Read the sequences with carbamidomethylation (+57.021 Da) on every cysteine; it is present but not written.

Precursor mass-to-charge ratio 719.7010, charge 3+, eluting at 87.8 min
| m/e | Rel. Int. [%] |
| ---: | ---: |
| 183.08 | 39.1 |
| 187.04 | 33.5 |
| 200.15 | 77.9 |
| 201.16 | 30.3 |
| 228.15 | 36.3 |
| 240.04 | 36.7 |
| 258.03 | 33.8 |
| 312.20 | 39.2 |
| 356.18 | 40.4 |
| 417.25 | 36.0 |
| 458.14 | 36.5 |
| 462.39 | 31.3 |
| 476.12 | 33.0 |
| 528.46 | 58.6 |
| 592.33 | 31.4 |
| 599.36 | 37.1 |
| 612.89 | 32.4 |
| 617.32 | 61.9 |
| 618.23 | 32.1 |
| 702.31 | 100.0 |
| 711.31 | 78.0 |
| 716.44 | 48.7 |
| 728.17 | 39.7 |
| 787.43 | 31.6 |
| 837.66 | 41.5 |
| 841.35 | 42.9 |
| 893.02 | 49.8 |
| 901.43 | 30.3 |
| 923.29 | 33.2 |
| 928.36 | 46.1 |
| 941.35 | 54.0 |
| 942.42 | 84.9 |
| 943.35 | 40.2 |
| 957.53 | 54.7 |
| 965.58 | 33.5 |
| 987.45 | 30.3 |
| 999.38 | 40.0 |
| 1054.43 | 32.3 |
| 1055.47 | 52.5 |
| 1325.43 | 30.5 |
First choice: NLQQEIS(+27.99)DLTEQIAEGGKR
Certainty: possible
Also possible: NLQQEISDLT(+27.99)EQIAEGGKR (unlikely)
Too few site-determining ions to place the modification firmly.
Measured neutral mass: 2156.081 Da
Peaks accounted for (best match): y4 = 417.25 | y6 = 617.32 | y9 = 987.45 | y13++ = 716.44 | y15++ = 837.66 | y16++ = 901.43 | y17++ = 965.58 | b2 = 228.15 | b3 = 356.18 | b7 = 841.35 | a2 = 200.15 | y6 isotope = 618.23

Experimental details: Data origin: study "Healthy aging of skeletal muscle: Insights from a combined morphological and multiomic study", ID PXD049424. Derived from Homo sapiens. Label-free proteomic profiling of healthy human skeletal muscle biopsies from two groups, to describe molecular differences in muscle under physiological conditions. The proteomes of the two groups were compared as part of a combined morphological, transcriptomic and proteomic study. The sample: material: skeletal muscle biopsy; clinical group: healthy (no neuromuscular disorder); extract: whole tissue protein lysate, tryptic digest. Enzyme: trypsin. Setup: Orbitrap Fusion Lumos, HCD. Fragments were measured at unit resolution, so match them within 0.5 m/z.